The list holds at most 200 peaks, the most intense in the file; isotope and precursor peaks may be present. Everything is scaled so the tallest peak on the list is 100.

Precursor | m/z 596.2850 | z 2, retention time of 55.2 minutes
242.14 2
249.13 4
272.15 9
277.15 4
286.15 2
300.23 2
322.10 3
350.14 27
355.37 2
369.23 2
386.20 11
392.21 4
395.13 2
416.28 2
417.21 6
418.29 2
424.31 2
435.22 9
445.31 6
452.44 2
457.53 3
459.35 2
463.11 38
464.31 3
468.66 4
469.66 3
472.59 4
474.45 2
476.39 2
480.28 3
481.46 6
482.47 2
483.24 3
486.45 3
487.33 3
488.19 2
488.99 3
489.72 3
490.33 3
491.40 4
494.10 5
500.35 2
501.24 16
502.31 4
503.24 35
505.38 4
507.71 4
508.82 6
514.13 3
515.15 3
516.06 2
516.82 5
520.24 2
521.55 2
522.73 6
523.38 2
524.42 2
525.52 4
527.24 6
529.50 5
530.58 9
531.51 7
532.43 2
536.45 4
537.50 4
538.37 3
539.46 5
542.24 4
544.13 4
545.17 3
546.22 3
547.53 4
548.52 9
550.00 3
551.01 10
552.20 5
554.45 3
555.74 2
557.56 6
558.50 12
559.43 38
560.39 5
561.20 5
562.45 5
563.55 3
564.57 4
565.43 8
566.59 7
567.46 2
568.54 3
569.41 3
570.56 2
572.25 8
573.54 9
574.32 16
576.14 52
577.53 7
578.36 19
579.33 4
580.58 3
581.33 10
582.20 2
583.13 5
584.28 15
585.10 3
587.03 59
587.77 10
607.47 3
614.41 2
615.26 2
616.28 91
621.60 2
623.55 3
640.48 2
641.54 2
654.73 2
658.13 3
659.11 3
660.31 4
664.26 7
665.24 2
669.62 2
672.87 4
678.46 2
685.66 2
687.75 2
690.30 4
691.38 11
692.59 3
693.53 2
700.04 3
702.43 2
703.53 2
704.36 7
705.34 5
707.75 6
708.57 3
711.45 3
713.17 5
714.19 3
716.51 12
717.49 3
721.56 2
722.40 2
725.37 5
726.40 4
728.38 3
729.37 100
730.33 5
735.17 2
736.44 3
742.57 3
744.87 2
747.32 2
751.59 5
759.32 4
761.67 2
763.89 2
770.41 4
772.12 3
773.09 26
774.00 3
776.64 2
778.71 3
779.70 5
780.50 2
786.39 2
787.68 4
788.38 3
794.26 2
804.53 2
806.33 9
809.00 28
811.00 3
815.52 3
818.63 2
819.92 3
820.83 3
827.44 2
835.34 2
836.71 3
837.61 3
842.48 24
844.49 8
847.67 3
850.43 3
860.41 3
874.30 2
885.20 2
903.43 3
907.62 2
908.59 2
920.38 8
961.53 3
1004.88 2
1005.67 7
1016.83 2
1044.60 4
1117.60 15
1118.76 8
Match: ADYLIDDNPR (0.99)
PTMs: none
Formula: C51H78N14O19
Precursor mass error: -1.1 ppm
Intensity explained: 39%
Observed mass: 1190.555 Da
Fragment ions: {"272.15": "y2", "350.14": "b3", "386.20": "y3", "435.22": "a4", "463.11": "b4", "501.24": "y4", "502.31": "y4 iso1", "503.24": "y8++", "576.14": "b5", "587.03": "prec-H2O++", "616.28": "y5", "691.38": "b6", "729.37": "y6", "730.33": "y6 iso1", "788.38": "b7-H2O", "806.33": "b7", "842.48": "y7", "920.38": "b8"}

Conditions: The sample was prepared from Staphylococcus aureus subsp. aureus str. Newman. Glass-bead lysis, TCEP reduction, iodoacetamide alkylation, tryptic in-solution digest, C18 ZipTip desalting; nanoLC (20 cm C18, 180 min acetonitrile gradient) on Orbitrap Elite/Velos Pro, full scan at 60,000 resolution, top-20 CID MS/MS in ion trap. Conditions of this sample: strain: Newman; material: cells; medium: chemically defined medium without methionine; treatment: methionine addition after methionine deprivation; dose: 10 mM methionine; time: 60 min after methionine addition; method: Orbitrap Elite, label-free. Protease used: trypsin. Precursor fragmentation: CID. Fragment tolerance: 0.5 m/z.